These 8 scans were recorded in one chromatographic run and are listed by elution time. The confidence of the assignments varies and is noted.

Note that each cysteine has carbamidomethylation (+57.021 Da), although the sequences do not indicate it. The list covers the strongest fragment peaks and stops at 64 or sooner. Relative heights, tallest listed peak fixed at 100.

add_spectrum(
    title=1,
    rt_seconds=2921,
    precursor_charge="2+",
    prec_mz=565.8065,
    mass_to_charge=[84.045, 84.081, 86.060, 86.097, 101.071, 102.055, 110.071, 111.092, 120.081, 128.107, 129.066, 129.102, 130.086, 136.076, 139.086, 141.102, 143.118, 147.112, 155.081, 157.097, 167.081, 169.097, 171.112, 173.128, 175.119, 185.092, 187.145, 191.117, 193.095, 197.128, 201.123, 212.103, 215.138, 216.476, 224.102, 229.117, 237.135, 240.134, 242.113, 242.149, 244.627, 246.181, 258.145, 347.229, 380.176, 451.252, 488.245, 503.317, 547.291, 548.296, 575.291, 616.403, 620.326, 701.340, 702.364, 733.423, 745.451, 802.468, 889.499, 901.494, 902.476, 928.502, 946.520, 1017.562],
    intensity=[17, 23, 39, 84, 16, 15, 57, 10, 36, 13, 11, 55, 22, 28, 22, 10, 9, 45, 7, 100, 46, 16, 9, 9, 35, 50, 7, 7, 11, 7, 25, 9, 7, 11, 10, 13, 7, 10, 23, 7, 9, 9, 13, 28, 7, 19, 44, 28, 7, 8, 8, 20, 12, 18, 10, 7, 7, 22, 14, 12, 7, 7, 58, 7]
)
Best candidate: [+42.0106]-AAGSGELGVTVK [80%]
Peak assignments: 157.097 is a2; 86.097 is immonium L/I; 946.520 is y10; 129.102 is y1-H2O; 185.092 is b2; 167.081 is b2-H2O; 147.112 is y1; 86.060 is a1; 347.229 is y3; 503.317 is y5; 201.123 is VT internal; 242.113 is b3; 84.081 is immonium K-NH3; 130.086 is y1-NH3; 802.468 is y8; 616.403 is y6; 84.045 is immonium E-H2O; 101.071 is AG-CO internal; 102.055 is immonium E; 889.499 is y9; 258.145 is GVT internal; 129.066 is AG internal; 240.134 is GVT-H2O internal; 224.102 is b3-H2O; 171.112 is LG internal; 173.128 is VT-CO internal; 143.118 is LG-CO internal; 246.181 is y2; 928.502 is y10-H2O; 1017.562 is y11; 745.451 is y7

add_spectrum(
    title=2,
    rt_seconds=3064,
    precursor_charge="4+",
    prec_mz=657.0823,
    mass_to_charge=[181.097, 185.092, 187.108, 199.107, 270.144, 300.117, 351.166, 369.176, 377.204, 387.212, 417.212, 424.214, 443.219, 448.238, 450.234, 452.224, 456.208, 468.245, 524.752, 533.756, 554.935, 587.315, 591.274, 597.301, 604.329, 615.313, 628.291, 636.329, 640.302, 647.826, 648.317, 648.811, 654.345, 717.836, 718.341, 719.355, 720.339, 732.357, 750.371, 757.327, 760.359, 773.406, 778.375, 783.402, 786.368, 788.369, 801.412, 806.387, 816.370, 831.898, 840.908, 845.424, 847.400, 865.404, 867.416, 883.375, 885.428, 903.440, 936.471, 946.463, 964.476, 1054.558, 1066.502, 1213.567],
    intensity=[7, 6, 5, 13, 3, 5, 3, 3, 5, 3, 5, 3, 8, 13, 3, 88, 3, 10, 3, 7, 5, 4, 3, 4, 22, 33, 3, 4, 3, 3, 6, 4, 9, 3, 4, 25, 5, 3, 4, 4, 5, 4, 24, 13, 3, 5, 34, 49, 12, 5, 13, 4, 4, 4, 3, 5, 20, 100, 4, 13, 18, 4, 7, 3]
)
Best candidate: unknown

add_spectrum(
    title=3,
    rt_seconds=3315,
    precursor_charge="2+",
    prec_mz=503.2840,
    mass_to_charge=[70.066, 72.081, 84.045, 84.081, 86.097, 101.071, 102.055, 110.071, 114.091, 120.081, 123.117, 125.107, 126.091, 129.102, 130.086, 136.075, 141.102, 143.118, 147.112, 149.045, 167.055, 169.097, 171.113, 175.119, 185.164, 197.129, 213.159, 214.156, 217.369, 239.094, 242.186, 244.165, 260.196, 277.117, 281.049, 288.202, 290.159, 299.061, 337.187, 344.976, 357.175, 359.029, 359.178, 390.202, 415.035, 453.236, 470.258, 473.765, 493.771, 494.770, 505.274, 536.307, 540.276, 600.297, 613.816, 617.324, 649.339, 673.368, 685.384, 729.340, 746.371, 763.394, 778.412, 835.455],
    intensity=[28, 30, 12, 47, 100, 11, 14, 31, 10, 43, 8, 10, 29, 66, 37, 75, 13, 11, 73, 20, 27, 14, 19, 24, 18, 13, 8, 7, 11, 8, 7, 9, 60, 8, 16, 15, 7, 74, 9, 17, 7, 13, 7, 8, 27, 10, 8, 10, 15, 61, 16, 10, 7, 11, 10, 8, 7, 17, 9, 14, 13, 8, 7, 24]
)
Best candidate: [+42.0106]-KGEIFELK [90%]
Chemical formula: C47H76N10O14; Mass error: -0.8 ppm; Bonds covered: 6 of 7; Order not shown by the fragments: G2-E3
Peak assignments: 86.097 is immonium L/I; 147.112 is y1; 129.102 is y1-H2O; 494.770 is prec-NH3(2+); 260.196 is y2; 84.081 is immonium K-NH3; 120.081 is immonium F; 130.086 is y1-NH3; 835.455 is y7; 171.113 is b1; 729.340 is b6-NH3; 102.055 is immonium E; 746.371 is b6; 84.045 is immonium E-H2O; 143.118 is a1; 600.297 is b5-NH3; 536.307 is y4; 453.236 is b4-NH3; 617.324 is b5; 470.258 is b4; 390.202 is EIF internal; 242.186 is y2-H2O; 357.175 is b3

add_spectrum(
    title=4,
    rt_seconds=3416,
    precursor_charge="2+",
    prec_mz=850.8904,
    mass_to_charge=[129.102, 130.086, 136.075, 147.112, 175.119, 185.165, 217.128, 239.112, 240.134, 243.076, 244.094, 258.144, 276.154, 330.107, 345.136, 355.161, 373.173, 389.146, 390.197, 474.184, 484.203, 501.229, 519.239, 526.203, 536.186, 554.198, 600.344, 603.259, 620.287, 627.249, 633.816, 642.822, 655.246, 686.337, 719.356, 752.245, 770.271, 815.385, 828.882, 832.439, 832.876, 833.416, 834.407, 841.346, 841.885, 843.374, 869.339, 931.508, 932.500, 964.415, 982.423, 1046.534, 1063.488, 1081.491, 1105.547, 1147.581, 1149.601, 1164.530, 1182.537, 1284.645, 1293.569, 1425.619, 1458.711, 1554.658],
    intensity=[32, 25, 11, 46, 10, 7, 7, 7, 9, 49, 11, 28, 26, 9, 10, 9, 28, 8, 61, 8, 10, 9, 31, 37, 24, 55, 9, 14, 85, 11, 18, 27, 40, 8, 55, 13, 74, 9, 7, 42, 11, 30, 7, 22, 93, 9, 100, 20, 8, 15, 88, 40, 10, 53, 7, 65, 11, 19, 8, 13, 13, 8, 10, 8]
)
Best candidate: none found

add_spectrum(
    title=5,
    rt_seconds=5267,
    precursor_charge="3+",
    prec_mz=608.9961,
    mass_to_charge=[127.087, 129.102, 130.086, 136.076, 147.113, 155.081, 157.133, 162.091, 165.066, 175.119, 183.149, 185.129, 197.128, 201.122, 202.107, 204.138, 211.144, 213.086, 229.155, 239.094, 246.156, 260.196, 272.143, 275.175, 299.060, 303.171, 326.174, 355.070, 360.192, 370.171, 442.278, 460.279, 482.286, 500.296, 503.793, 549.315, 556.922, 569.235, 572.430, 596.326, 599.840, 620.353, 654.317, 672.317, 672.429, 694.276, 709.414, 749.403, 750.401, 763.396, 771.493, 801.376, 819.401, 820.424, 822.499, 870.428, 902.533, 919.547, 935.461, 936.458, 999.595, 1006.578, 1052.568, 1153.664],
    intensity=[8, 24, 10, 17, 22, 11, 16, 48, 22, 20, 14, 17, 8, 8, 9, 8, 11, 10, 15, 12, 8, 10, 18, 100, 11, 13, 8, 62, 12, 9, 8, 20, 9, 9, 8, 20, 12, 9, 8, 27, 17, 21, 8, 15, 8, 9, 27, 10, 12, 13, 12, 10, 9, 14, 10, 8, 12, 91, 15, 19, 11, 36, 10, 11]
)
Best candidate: [+26.0157]-LYGPTNFSPIINHVAR [85%]
Mass error: -1.0 ppm; Bonds covered: 11 of 15; Source protein: Copine-3 (Cpne3, Q8BT60); Order not shown by the fragments: L1-Y2, P4-N6, H13-V14
Peak assignments: 275.175 is a2; 919.547 is y8; 1006.578 is y9; 596.326 is y5; 709.414 is y6; 460.279 is y8(2+); 175.119 is y1; 136.076 is immonium Y; 303.171 is b2; 902.533 is y8-NH3; 360.192 is b3; 1153.664 is y10; 822.499 is y7; 482.286 is y4; 370.171 is GPTN internal; 819.401 is b7; 654.317 is b6-H2O; 503.793 is y9(2+); 246.156 is y2

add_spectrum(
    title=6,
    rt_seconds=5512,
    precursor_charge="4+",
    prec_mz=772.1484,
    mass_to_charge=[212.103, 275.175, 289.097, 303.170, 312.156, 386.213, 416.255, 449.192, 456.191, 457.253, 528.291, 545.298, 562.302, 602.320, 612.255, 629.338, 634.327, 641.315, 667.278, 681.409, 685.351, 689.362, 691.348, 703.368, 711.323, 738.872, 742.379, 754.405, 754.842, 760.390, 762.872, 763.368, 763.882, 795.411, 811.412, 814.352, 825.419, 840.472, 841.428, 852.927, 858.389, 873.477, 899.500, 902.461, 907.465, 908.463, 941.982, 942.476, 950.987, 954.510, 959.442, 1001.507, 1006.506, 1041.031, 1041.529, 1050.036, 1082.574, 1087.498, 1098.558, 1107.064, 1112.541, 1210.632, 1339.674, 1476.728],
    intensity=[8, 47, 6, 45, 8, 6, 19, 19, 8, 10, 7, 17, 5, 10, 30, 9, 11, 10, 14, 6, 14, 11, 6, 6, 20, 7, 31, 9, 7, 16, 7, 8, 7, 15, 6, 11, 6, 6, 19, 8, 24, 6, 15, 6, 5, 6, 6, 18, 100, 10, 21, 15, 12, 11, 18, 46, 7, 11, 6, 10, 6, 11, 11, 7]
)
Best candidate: [+26.0157]-LYLEGTGINPTPVDLHEQQLSLNQHSR [90%]
Mass error: +0.5 ppm; Bonds covered: 21 of 26; Source protein: NAD kinase 2, mitochondrial (Nadk2, Q8C5H8); Order not shown by the fragments: L1-Y2, N23-R27
Peak assignments: 950.987 is y16(2+); 275.175 is a2; 1050.036 is y18(2+); 303.170 is b2; 742.379 is b7-H2O; 416.255 is b3; 841.428 is y7; 942.476 is y16-NH3(2+); 1041.529 is y18-NH3(2+); 545.298 is b4; 760.390 is b7; 1001.507 is y17(2+); 795.411 is y13(2+); 685.351 is b6-H2O; 1339.674 is y11; 1041.031 is y18-H2O(2+); 634.327 is y16(3+); 1210.632 is y10; 1107.064 is y19(2+); 641.315 is y5; 602.320 is b5; 954.510 is y8; 754.405 is y6; 312.156 is y5-H2O(2+); 852.927 is y14(2+); 212.103 is NP internal; 1082.574 is y9; 738.872 is y12(2+); 1476.728 is y12; 941.982 is y16-H2O(2+); 703.368 is b6; 902.461 is y15(2+); 873.477 is b8; 691.348 is PVDLHE internal; 562.302 is PVDLH internal

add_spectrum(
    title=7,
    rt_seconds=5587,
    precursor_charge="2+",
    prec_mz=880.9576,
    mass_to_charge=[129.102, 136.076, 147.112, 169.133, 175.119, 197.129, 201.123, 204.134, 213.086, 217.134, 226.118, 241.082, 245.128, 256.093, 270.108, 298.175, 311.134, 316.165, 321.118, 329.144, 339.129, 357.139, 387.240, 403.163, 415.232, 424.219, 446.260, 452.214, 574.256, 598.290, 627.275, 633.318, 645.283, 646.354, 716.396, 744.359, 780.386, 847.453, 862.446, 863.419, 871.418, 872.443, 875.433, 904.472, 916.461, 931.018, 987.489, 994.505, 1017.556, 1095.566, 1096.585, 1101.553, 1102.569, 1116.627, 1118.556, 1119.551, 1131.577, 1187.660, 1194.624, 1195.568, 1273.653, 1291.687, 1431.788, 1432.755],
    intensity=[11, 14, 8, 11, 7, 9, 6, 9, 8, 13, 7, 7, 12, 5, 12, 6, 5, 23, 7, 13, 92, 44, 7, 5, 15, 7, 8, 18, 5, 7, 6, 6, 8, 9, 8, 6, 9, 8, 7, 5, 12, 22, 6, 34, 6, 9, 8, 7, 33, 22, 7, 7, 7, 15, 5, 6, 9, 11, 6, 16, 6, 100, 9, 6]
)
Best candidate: [+42.0106]-ESAPFAVIGSNTVVEAK [85%]
Chemical formula: C78H125N19O27; Mass error: +0.8 ppm; Bonds covered: 8 of 16; Order not shown by the fragments: E1-A3, P4-F5, S10-V13, V14-A16
Peak assignments: 904.472 is y9; 1017.556 is y10; 316.165 is APF internal; 872.443 is prec-NH3(2+); 1116.627 is y11; 415.232 is y8-H2O(2+); 129.102 is y1-H2O; 1187.660 is y12; 1431.788 is y14; 446.260 is y4; 147.112 is y1; 716.396 is y14(2+); 847.453 is y8; 645.283 is b6; 241.082 is b2-H2O; 201.123 is y2-NH3; 627.275 is b6-H2O; 744.359 is b7; 574.256 is b5

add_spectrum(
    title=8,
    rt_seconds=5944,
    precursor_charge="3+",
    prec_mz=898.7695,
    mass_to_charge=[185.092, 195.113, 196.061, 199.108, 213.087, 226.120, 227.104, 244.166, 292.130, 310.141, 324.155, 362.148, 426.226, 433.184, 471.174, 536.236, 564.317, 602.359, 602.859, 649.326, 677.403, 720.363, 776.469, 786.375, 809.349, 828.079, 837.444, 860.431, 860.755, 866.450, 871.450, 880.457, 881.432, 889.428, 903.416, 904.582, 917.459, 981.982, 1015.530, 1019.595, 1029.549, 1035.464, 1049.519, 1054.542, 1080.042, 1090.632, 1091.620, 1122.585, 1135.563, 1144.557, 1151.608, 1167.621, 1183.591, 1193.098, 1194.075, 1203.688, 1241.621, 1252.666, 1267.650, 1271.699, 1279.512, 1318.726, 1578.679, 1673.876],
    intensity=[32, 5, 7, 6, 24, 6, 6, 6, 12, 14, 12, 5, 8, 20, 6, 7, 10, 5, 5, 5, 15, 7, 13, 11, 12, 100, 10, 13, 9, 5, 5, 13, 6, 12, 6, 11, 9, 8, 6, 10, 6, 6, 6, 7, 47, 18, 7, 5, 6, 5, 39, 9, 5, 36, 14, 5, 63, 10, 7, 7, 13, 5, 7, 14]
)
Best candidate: DPPPEPVECPEEDIADKVIFLER [99%]
Chemical formula: C119H184N28O41S; Mass error: -1.0 ppm; Bonds covered: 15 of 22; Source protein: Rab11 family-interacting protein 3 (Rab11fip3, Q8CHD8); Order not shown by the fragments: P6-V7, P10-E12, D16-K17, F20-R23
Peak assignments: 828.079 is y21(3+); 1241.621 is y21(2+); 1080.042 is y18(2+); 1193.098 is y20(2+); 185.092 is a2; 213.087 is b2; 1090.632 is y9; 677.403 is y5; 1673.876 is y14; 310.141 is b3; 776.469 is y6; 860.431 is y22(3+); 324.155 is PPE internal; 292.130 is b3-H2O; 1019.595 is y8; 837.444 is y14(2+); 564.317 is y4; 917.459 is y15(2+); 981.982 is y16(2+); 536.236 is b5; 1135.563 is y19-H2O(2+); 471.174 is PEED internal; 227.104 is PE internal; 199.108 is PE-CO internal; 1318.726 is y11; 602.859 is y10(2+)+i; 1144.557 is y19(2+); 602.359 is y10(2+); 195.113 is PP internal; 649.326 is PPEPVE internal

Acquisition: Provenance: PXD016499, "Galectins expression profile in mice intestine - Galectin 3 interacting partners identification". Source species: Mus musculus. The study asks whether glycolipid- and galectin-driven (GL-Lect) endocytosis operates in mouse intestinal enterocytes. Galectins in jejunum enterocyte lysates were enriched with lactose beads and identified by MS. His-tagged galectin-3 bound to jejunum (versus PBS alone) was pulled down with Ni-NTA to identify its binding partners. Protein digestion was performed with trypsin. The spectra were recorded with HCD fragmentation.